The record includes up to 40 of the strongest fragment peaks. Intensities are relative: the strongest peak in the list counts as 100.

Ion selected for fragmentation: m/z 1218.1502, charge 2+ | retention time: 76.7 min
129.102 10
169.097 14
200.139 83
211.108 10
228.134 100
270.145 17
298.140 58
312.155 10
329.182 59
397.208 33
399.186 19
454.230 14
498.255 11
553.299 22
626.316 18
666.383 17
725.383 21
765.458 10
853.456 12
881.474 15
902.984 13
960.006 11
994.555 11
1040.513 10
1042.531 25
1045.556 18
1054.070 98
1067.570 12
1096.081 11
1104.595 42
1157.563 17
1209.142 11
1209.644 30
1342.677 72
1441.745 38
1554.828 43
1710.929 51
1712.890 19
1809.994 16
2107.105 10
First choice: NITPAEVGVLVGKDRSSFYVNGL (90%)
PTMs: none | Calculated monoisotopic mass: 2434.2856 Da | Share of listed intensity explained: 89% | Neutral mass: 2434.286 Da | Order not fixed by the main ion series: N1-I2, P4-E6, G8-V9, G12-K13, R15-L23
Interpreted peaks:
* 169.097 = int(PA)
* 200.139 = a2+
* 211.108 = b2-NH3+
* 228.134 = b2+
* 270.145 = int(TPA)
* 298.140 = int(PAE)
* 312.155 = b3-NH3+
* 329.182 = b3+
* 397.208 = int(PAEV)
* 399.186 = int(TPAE)
* 454.230 = int(PAEVG)
* 553.299 = int(PAEVGV)
* 626.316 = b6+
* 725.383 = b7+
* 881.474 = b9+
* 994.555 = b10+
* 1042.531 = y9+
* 1045.556 = y20-NH3++
* 1054.070 = y20++
* 1096.081 = y21-NH3++
* 1104.595 = y21++
* 1157.563 = y10+
* 1209.142 = precursor-H2O++
* 1209.644 = precursor-NH3++
* 1342.677 = y12+
* 1441.745 = y13+
* 1554.828 = y14+
* 1710.929 = y16+
* 1809.994 = y17+
* 2107.105 = y20+

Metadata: The study's record names Escherichia coli and Homo sapiens. The sample: strain: A549; material: cells. Which protease was used? None; the peptides were measured undigested. Spectra from Orbitrap Exploris 480, fragmentation method HCD.